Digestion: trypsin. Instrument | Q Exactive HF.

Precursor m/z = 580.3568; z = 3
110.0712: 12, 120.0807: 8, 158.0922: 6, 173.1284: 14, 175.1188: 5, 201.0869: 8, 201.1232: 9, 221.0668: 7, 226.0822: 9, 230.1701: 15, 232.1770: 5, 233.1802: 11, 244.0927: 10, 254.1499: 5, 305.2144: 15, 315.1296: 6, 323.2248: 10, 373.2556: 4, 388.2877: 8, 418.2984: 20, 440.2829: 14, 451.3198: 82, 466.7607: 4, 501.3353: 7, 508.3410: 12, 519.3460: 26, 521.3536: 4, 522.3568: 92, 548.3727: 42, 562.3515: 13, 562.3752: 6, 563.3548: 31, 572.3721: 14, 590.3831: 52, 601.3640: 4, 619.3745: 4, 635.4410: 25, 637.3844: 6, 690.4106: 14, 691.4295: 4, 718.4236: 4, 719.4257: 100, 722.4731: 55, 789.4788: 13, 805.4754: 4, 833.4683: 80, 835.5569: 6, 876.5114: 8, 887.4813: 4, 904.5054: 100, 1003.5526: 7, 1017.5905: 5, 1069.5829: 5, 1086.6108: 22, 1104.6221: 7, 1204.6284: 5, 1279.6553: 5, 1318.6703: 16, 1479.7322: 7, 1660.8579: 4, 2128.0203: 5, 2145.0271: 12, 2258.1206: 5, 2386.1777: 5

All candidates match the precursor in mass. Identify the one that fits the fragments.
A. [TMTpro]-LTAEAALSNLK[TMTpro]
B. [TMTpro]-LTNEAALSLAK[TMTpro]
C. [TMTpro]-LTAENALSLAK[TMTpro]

Best fit: C

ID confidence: secure
Annotation: 173.1284 int LS-CO; 201.0869 int AE; 201.1232 int LS; 226.0822 int EN-H2O; 244.0927 int EN; 305.2144 cleaved tag; 315.1296 int AEN; 418.2984 b1+; 451.3198 y1+; 501.3353 b2-H2O+; 519.3460 b2+; 522.3568 y2+; 572.3721 b3-H2O+; 590.3831 b3+; 635.4410 y3+; 691.4295 a4+; 719.4257 b4+; 722.4731 y4+; 805.4754 a5+; 833.4683 b5+; 835.5569 y5+; 876.5114 a6+; 887.4813 b6-NH3+; 904.5054 b6+; 1017.5905 b7+; 1086.6108 b8-H2O+; 1104.6221 b8+